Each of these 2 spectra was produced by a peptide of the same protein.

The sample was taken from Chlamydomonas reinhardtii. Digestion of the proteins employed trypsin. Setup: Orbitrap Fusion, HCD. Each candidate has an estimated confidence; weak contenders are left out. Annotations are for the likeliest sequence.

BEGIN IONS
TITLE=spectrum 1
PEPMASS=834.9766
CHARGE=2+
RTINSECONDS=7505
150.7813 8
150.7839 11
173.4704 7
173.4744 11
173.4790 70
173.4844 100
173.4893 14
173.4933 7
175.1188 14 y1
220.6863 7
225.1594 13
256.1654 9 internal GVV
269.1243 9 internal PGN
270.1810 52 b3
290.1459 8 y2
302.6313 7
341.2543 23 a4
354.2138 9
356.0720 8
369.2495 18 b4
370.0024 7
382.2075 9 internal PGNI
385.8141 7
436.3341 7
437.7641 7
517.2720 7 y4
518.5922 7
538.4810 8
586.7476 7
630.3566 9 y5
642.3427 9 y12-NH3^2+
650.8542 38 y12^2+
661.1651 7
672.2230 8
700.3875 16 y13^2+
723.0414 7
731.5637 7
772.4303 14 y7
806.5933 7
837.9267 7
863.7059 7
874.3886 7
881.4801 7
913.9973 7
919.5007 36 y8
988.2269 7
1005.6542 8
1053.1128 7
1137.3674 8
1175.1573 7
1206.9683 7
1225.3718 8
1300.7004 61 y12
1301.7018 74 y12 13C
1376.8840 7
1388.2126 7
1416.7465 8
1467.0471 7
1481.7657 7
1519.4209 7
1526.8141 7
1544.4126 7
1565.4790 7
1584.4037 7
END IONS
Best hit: IGVVPGNIFAALLNDR
Estimated probability: 0.99
Could also be: -

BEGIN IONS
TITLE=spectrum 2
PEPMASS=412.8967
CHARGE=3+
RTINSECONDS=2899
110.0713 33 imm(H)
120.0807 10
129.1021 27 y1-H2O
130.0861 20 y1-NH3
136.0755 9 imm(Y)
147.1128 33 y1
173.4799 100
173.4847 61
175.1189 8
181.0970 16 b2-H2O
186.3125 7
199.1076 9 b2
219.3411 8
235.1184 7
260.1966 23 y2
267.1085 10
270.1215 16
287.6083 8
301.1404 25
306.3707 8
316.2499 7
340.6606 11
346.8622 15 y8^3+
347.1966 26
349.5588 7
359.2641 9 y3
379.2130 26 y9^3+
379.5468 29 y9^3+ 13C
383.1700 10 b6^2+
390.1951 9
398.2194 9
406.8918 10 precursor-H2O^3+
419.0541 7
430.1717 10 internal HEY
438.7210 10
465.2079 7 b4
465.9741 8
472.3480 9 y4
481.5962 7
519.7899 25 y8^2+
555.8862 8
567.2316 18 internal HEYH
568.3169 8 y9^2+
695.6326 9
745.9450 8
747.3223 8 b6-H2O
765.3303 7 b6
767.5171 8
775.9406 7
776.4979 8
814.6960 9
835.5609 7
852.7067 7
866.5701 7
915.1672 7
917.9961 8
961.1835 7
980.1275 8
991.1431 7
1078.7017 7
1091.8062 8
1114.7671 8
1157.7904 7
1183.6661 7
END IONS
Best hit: TPHEYHLVLK
Estimated probability: 0.99
Could also be: -

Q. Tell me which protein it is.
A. Uncharacterized protein (CHLRE_06g298350v5, A8IP37).

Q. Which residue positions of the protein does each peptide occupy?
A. IGVVPGNIFAALLNDR (169-184), TPHEYHLVLK (235-244).

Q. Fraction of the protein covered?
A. They cover 6% of the protein, 26 of its 425 residues.